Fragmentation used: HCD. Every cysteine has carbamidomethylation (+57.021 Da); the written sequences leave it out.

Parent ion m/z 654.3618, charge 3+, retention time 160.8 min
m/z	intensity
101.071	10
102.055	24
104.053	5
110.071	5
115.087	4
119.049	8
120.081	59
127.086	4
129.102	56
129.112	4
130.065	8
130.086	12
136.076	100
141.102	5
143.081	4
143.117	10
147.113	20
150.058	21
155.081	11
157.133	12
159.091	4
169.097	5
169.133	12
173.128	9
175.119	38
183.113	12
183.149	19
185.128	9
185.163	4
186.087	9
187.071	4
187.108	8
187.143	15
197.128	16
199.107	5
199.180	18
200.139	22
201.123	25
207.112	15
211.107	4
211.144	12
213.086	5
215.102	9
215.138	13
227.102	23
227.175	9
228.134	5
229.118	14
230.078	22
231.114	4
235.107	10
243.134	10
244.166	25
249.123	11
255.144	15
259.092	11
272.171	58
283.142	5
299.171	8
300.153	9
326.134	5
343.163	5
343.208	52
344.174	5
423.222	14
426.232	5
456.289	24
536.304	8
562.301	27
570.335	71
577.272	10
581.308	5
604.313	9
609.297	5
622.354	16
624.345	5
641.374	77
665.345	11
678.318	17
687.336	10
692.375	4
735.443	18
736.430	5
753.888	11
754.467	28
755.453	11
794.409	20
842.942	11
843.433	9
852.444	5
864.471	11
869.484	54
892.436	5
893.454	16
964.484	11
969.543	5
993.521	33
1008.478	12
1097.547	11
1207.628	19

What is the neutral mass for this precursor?
Using (m/z − 1.00728) × 3, the mass is 1960.064 Da.

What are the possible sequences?
AKPEPVIEEVDLANLAPR (near certain, 99%)

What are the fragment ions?
y6 641.37, y5 570.34, y2 272.17, y8 869.48, y3 343.21, y1 175.12, b9 993.52, Imm-E 102.06, y4 456.29, b2 200.14, b11 1207.63, b7 735.44, b6 622.35, y2-NH3 255.14, int(PEPV) 423.22, b2-NH3 183.11, b8 864.47, int(PEPVIE) 665.35, int(DLA) 300.15, b11++ 604.31, int(PEPVI) 536.30, int(LAN) 299.17, b4 426.23, y6-NH3 624.35, Imm-R 129.11

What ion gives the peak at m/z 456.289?
m/z 456.289 is due to y4, that is, the last 4 residues (LAPR), charge 1+.

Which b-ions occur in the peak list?
b2, b4, b6, b7, b8, b9 and b11.

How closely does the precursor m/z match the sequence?
The calculated m/z comes out at 654.3616, for an error of +0.3 ppm.